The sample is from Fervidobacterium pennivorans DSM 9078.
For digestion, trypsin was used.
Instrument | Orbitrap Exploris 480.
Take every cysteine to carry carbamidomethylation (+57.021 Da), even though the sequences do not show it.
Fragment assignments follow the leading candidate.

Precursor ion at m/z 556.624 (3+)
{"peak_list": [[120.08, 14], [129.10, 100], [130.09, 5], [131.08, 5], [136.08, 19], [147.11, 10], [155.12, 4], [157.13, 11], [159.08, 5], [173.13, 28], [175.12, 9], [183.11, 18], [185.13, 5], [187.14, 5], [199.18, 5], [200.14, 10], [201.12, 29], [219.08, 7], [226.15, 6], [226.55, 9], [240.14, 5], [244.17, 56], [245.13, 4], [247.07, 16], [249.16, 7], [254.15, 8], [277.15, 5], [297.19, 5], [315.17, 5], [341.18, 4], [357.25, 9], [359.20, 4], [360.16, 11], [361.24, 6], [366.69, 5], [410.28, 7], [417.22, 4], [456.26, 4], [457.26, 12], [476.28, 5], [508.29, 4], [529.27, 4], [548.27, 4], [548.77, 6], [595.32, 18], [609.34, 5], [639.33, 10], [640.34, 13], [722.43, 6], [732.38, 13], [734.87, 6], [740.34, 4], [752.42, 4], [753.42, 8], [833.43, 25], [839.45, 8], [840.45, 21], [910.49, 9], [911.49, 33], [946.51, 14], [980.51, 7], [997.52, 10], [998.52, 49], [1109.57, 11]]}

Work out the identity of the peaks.
mz,ion
175.12,y1 +R
508.29,y4 +VFS
595.32,y5 +S
732.38,y6 +H
366.69,y6(2+)
833.43,y7 +T
417.22,y7(2+)
946.51,y8 +I
1109.57,y9 +Y
734.87,y12(2+) +DML
200.14,b2 +AK
315.17,b3 +D
183.11,b2-NH3
360.16,internal-DML
120.08,immonium F
136.08,immonium Y

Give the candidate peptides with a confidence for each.
AKDMLYITHSVFSR
How sure: firm
Further peaks fit a co-eluting peptide: ISASIYDTLK, 2+, precursor 555.81. Ions: y1 147.11, b2 201.12, y3 361.24, y5 639.33, y6 752.42, y7 839.45, y8 910.49, y9 997.52